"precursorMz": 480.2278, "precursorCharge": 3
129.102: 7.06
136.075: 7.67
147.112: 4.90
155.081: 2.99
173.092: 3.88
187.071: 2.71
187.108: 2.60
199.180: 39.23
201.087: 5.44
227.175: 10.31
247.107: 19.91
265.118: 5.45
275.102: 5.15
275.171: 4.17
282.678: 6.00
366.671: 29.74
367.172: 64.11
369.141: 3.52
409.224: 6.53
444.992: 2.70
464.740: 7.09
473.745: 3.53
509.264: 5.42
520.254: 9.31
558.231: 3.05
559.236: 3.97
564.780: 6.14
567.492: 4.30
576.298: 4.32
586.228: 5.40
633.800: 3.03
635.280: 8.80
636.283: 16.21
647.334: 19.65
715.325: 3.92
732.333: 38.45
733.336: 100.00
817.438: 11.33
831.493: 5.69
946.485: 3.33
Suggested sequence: EYEAEGIAK(cm)DGAK
Probability correct: 75%
Measured neutral mass: 1437.662 Da
Assignments: 129.102 = y1-H2O+, 136.075 = imm. Y, 147.112 = y1+, 265.118 = a2+, 275.102 = b2-H2O+, 275.171 = y3+, 409.224 = y8++, 464.740 = y9-H2O++, 473.745 = y9++, 509.264 = y10++, 564.780 = y11-H2O++, 576.298 = y5+, 647.334 = y6+, 817.438 = y8+, 946.485 = y9+

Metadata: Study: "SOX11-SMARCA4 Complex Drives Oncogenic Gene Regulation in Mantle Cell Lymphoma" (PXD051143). The material is from Homo sapiens. Sample details: strain: JVM2; material: nuclear protein extract; genotype: BioID2-SOX11 fusion; treatment: doxycycline 0.1 ug/mL and biotin 50 uM; time: 24 h; extract: streptavidin pull-down of biotinylated proteins. Protease for the digest: trypsin. MS2 spectra: HCD, acquired on Orbitrap Fusion Lumos.